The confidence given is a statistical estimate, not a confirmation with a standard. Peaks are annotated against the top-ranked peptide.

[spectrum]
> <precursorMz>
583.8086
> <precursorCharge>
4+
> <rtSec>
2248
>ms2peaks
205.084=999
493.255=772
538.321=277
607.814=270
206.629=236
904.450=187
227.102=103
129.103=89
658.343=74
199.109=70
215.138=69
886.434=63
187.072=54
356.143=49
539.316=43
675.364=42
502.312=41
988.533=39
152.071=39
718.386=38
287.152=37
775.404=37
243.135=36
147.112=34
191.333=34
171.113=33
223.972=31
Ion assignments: y1 +K (147.112) | y6 (675.364) | y9 +EAL (988.533) | y11(2+) +PE (607.814) | y12(2+) +T (658.343) | b4 (502.312) | b6 +TD (718.386) | b7 +G (775.404) | b8 +E (904.450) | y1-18 (129.103) | b2-17 (287.152) | b8-18 (886.434) | internal PEE (356.143)
ID: FRVVTDGEITPEEALEEAAKK
Estimated confidence: 0.90
Competing matches: none
Monoisotopic mass: 2331.1958 Da | Precursor mass error: +4.1 ppm | Matched intensity: 26% | Protein's organism: Pyrococcus furiosus | Observed mass: 2331.205 Da

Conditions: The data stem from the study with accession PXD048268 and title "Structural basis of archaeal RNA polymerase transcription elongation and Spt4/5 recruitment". The sample material stems from Pyrococcus furiosus. Conditions of this sample: material: His-tag affinity eluate from cell lysate; genotype: His-tagged rpoD (RNA polymerase subunit D); treatment: pulldown bait: His-tagged RNA polymerase; time: 12 hours growth; medium: half-strength SME with yeast extract, peptone, pyruvate; setting: 95 °C, anaerobic. For digestion, trypsin was used. Note that the instrument was Q Exactive HF.